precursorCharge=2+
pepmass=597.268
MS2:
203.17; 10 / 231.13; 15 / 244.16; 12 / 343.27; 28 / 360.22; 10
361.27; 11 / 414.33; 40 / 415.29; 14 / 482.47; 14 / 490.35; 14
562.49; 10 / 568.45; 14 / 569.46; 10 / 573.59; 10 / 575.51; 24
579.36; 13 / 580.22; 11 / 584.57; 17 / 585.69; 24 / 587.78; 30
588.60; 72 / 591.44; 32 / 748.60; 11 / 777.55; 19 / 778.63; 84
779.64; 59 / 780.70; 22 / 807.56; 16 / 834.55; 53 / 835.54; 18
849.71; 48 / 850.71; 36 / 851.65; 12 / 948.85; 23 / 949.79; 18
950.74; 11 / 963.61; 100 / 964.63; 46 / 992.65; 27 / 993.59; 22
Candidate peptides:
#1 MVEGWTEGER (secure)
Theoretical neutral mass: 1192.5183 Da; Share of listed intensity explained: 42%; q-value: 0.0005; Order taken from the database: M1-V2, G8-R10
What each peak is:
a2+: 203.17
b2+: 231.13
y3-H2O+ or b3-NH3+: 343.27
b3+: 360.22
y3+: 361.27
y8++: 482.47
y4+: 490.35
p-H2O++: 588.60
y5+: 591.44
y6+: 777.55
y7+: 834.55
y7+ iso1: 835.54
y8+: 963.61
y8+ iso1: 964.63

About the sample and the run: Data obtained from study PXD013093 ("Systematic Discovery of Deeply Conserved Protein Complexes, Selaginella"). Species sampled: Selaginella moellendorffii. Sample details: run type: fraction series; material: green tissue; extract: native protein extract, size exclusion chromatography; fraction: SEC fraction 23. Protease for the digest: trypsin. These spectra were measured on Orbitrap Fusion Lumos. Fragment tolerance: 0.5 m/z.